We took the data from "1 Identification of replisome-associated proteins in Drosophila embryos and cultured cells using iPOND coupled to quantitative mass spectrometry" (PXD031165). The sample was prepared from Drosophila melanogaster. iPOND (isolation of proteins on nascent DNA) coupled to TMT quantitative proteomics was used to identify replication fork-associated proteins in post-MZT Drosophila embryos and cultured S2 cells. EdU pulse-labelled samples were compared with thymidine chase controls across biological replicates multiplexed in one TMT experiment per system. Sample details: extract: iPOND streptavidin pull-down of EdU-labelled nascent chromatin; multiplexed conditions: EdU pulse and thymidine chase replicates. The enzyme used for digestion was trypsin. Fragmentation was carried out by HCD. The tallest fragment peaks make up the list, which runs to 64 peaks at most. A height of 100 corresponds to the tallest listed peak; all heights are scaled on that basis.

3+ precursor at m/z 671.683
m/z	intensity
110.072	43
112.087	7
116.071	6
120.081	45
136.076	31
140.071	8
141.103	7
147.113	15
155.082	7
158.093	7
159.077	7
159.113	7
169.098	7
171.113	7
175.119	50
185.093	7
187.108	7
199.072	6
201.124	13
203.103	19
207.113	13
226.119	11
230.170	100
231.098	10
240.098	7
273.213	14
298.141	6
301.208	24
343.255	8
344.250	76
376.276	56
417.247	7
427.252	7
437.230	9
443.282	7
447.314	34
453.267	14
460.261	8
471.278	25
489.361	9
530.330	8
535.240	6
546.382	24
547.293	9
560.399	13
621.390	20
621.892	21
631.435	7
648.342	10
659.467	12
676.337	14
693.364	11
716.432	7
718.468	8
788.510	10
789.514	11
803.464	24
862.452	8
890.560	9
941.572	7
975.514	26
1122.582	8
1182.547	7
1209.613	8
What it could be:
#1 TESEK(tmt)SFGDSSVLLER - 0.99
Modified residues: a TMT 6/10/11-plex tag on K5
Bond coverage: 9 of 15
Observed mass: 2012.027 Da
Order not shown by the fragments: T1-E2, S3-K5, G8-D9, S11-V12, L14-E15
Peak annotations: immonium R-NH3 at 112.087, immonium F at 120.081, y1-NH3 at 158.093, y1 at 175.119, a2 at 203.103, tag ion at 230.170, b2 at 231.098, y3 at 417.247, b6-H2O²⁺ at 437.230, y4 at 530.330, y6 at 716.432, y7 at 803.464, y9 at 975.514, y10 at 1122.582, y11 at 1209.613